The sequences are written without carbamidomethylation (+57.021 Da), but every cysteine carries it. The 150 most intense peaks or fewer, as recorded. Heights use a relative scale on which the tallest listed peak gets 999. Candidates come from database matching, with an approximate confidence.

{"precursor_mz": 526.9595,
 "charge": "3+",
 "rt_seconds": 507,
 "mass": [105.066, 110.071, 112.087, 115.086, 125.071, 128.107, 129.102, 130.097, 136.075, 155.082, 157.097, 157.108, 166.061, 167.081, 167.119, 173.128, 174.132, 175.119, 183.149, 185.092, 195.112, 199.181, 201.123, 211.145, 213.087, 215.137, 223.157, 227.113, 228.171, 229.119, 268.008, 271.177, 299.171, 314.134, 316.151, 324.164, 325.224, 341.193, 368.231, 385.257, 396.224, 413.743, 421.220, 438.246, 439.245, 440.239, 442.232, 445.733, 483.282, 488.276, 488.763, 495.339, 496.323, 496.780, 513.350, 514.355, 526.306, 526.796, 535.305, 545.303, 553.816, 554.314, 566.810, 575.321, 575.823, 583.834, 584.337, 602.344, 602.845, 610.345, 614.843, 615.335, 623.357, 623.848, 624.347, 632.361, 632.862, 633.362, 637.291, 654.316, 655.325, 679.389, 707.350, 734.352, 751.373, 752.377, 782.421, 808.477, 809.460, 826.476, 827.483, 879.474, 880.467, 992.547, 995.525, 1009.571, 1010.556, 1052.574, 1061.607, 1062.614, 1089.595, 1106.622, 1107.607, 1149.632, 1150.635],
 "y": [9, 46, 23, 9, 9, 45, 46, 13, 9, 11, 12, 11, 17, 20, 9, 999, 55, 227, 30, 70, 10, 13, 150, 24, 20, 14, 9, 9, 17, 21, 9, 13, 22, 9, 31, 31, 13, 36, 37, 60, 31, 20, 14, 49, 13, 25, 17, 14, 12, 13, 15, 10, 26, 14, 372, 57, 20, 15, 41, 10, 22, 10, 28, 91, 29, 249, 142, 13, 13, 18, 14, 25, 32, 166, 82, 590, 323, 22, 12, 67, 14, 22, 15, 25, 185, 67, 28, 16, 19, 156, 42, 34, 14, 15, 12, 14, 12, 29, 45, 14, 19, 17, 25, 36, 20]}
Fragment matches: 112.087 imm R-17, 157.097 int. PS-28, 157.108 y1-18, 167.081 int. PS-18, 167.119 int. PP-28, 173.128 a2, 174.132 a2 iso1, 175.119 y1, 183.149 int. PL-28, 185.092 int. PS, 195.112 int. PP, 201.123 b2, 211.145 int. PL, 213.087 int. DP, 229.119 int. ID, 271.177 y2-17, 314.134 int. PTD, 316.151 b3, 341.193 int. PSR, 368.231 y3-17, 385.257 y3, 413.743 y7^2, 438.246 int. PPSR, 439.245 int. PPSR iso1, 442.232 int. PTDK, 483.282 y8-17^2, 495.339 y4-18, 496.323 y4-17, 513.350 y4, 514.355 y4 iso1, 535.305 y9^2, 575.321 y10-17^2, 575.823 y10-17^2 iso1, 583.834 y10^2, 584.337 y10^2 iso1, 623.357 y11-18^2, 623.848 y11-17^2, 624.347 y11-17^2 iso1, 632.361 y11^2, 632.862 y11^2 iso1, 633.362 y11^2 iso2, 654.316 int. PSRPTD, 655.325 int. PSRPTD iso1, 826.476 y7, 827.483 y7 iso1, 1052.574 y9-17, 1149.632 y10-17, 1150.635 y10-17 iso1
Top hit: SIDPPSRPTDKPLR (0.99)
Elemental formula: C68H115N21O22 | Theoretical neutral mass: 1577.8526 Da | Precursor error: +2.6 ppm | Intensity explained: 78% | From protein: Elongation factor 1-alpha (CLF_109937, B1WA65) | Cleavage: one end was not made by the enzyme

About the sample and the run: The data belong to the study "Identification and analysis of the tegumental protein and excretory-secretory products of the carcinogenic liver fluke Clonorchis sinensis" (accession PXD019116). Species in the dataset: Rattus norvegicus and Clonorchis sinensis. Peptides were produced with trypsin as the protease. Run on LTQ Orbitrap Elite.